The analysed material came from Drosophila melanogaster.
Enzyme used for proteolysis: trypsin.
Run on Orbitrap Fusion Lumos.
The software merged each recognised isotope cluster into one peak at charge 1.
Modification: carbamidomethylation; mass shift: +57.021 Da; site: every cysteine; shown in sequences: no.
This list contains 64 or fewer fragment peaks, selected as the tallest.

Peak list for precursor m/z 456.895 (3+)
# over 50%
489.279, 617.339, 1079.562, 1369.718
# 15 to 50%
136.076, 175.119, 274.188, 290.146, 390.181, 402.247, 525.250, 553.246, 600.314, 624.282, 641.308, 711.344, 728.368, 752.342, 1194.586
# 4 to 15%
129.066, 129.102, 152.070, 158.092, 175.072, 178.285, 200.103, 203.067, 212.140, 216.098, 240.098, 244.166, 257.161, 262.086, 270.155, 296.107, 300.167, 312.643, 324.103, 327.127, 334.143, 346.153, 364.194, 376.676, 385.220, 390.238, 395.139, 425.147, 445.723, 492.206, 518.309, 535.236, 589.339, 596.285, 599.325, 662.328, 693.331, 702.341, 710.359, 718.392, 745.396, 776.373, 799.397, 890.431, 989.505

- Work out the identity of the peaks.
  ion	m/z
y1 +R	175.119
y2 +V	274.188
y3 +Q	402.247
y4 +S	489.279
y5 +Q	617.339
y6 +Q	745.396
b3 +KTC	390.181
b4 +Y	553.246
b5 +A	624.282
b5²⁺	312.643
b6 +Q	752.342
b6²⁺	376.676
y1-NH3	158.092
y2-NH3	257.161
y3-NH3	385.220
y5-H2O	599.325
y5-NH3	600.314
y5-H2O²⁺	300.167
y6-NH3	728.368
y6-H2O²⁺	364.194
b2-H2O	212.140
b4-H2O	535.236
a4	525.250
a5	596.285
int AQ	200.103
int QS	216.098
int TC	262.086
int CY-CO	296.107
int CY	324.103
int CYA	395.139
int TCY	425.147
imm Y	136.076

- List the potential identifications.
  KTCYAQQSQVR - almost certain, 99%

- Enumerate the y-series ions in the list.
  y1, y2, y3, y4, y5 and y6.